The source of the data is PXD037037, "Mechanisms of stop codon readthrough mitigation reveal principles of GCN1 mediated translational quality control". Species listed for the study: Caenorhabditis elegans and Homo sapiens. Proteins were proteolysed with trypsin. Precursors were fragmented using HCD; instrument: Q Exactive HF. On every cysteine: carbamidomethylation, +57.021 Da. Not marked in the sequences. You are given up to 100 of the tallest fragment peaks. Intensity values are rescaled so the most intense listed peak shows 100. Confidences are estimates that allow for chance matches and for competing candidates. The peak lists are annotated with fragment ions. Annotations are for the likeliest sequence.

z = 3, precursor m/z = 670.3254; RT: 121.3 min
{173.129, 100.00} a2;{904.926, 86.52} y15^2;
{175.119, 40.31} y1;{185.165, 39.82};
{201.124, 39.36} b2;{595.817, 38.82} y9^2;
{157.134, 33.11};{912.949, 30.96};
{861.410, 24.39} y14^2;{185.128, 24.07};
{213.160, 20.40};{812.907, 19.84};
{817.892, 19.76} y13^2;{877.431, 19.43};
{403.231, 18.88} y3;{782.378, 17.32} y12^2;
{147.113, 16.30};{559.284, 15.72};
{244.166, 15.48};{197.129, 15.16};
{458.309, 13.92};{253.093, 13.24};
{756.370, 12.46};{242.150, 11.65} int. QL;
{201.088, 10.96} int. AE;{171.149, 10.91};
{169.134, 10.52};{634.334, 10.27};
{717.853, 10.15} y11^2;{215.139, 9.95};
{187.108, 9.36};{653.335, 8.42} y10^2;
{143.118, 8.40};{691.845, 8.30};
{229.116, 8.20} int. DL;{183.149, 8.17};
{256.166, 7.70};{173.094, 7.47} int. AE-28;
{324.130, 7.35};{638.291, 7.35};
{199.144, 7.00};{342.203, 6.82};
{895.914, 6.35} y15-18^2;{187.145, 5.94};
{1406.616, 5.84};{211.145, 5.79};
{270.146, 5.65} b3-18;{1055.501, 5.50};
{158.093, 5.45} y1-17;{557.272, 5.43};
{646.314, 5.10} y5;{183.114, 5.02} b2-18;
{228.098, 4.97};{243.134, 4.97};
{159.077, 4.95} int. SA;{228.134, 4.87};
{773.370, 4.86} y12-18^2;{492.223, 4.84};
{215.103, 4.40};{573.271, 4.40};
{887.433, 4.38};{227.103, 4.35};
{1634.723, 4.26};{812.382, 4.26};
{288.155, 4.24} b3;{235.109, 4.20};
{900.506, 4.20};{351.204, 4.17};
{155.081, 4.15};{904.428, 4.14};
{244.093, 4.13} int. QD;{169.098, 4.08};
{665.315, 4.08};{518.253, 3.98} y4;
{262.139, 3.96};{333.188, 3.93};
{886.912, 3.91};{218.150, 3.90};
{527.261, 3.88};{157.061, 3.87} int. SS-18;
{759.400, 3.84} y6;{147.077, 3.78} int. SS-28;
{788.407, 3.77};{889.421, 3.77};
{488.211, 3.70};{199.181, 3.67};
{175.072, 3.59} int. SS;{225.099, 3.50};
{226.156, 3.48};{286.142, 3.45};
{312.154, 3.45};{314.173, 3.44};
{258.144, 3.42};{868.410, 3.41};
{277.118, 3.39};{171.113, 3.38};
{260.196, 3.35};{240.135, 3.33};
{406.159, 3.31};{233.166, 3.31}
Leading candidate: SLSSAEEDFRQLQDLDR
Conf.: almost certain
Modifications: none; Elemental formula: C83H133N25O33; Calculated monoisotopic mass: 2007.9498 Da; Explained intensity: 46%; Cleavages seen: 12 of 16; Source protein: Spectrin alpha chain (spc-1, Q21408); Protein positions: 2104-2120; Neutral mass: 2007.954 Da; Residues the ladder does not order: S1-L2, F9-Q11, L15-D16